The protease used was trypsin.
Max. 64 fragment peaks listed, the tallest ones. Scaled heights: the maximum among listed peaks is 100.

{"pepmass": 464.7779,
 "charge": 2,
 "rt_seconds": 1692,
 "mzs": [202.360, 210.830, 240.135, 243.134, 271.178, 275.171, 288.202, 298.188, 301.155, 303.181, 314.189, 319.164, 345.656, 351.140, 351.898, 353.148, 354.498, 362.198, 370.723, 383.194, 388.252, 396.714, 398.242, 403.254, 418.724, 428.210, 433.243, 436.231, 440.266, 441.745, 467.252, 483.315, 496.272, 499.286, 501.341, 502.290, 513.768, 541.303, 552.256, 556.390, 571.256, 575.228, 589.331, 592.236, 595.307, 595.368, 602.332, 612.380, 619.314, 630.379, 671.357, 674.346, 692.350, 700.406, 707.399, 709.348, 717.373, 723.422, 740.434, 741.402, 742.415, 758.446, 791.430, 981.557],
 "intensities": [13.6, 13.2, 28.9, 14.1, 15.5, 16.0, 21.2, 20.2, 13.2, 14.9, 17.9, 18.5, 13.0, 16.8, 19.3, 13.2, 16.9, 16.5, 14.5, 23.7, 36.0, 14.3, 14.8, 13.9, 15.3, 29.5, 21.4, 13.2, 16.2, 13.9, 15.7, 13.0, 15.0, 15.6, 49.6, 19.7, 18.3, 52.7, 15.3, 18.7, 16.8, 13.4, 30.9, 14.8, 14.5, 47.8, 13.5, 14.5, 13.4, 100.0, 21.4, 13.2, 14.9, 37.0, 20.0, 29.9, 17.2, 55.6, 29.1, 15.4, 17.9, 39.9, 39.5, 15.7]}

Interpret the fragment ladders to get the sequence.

The 2+ precursor at m/z 464.7779 corresponds to a neutral mass of 927.541 Da.

y series, read from the C-terminus, beginning at water plus a proton (19.018):
y2 275.171: +256.153 = tentatively K + Q, order unknown
y3 388.252: +113.081 = L/I
y4 501.341: +113.089 = L/I
y5 630.379: +129.038 = E
y6 758.446: +128.067 = Q
From the final y ion to the full peptide (MH+): 170.10 = L/I with the terminal +57.02

Starting from a proton (1.007), the b series reads from the N-terminus:
b(n) 428.210: +427.203 = a stretch of undetermined residues
b(n) 541.303: +113.093 = L/I
Interval from the last b ion to the full peptide (MH+ less H2O): 369.23 = a stretch of undetermined residues

Result: [+57.0215]-LQELL[gap 256.153], incomplete where a mass is shown. L is written for L/I.

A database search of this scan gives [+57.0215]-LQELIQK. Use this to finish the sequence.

QK weighs 256.154, for the gap of 256.153.
The whole peptide comes to 927.539 Da, against 927.541 measured.

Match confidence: 0.90
Assignments:
271.178	a2
275.171	y2
370.723	y6-H2O^2+
388.252	y3
428.210	b3
501.341	y4
541.303	b4
612.380	y5-H2O
630.379	y5
740.434	y6-H2O
741.402	y6-NH3
758.446	y6